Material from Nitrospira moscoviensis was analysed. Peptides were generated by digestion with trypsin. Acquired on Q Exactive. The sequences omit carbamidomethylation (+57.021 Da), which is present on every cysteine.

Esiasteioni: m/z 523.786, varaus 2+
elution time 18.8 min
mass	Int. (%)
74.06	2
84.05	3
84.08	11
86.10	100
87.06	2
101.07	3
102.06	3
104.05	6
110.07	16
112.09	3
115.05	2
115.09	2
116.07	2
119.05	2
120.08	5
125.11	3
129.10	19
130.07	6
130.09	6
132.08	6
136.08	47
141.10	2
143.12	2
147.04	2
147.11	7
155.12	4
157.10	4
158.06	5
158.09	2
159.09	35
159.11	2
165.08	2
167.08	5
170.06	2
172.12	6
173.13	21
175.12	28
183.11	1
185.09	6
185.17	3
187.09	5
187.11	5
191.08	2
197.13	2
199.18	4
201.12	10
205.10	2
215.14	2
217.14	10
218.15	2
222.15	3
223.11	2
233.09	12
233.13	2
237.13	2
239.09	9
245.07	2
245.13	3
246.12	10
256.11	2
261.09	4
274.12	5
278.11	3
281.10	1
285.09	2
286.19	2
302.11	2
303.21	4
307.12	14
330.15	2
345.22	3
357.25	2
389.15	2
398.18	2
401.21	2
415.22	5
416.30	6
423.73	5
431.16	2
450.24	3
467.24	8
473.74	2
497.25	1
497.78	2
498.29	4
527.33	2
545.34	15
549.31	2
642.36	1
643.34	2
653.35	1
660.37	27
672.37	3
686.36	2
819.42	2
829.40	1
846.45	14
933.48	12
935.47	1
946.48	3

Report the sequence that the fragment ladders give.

With m/z 523.786 and charge 2+, the precursor has a neutral mass of 1045.557 Da.

For the y series, read from the C-terminus and start from water plus a proton (19.018):
y1 175.12: +156.10 = R
y2 303.21: +128.09 = K
y3 416.30: +113.09 = L/I
y4 545.34: +129.04 = E
y5 660.37: +115.03 = D
y6 846.45: +186.08 = W
y7 933.48: +87.03 = S
The last y ion falls 113.08 short of MH+, which corresponds to L/I

For the matched peptide, LSWDEIKR, the calculated mass is 1045.556 Da. These steps cannot tell L from I.

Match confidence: very strong
Fragment annotation:
y1: 175.12
y2: 303.21
y3: 416.30
y4: 545.34
y5: 660.37
y6: 846.45
y6(2+): 423.73
y7: 933.48
y7(2+): 467.24
b2: 201.12
y1-NH3: 158.09
y2-NH3: 286.19
y4-H2O: 527.33
y5-H2O: 642.36
y5-NH3: 643.34
y6-NH3(2+): 415.22
b2-H2O: 183.11
a2: 173.13
internal DE: 245.07
internal SW-CO: 246.12
internal SW-H2O: 256.11
internal SW: 274.12
internal WD: 302.11
internal SWD: 389.15
internal WDE: 431.16
Imm-E-H2O: 84.05
Imm-K-NH3: 84.08
Imm-L/I: 86.10
Imm-E: 102.06
Imm-R-NH3: 112.09
Imm-W: 159.09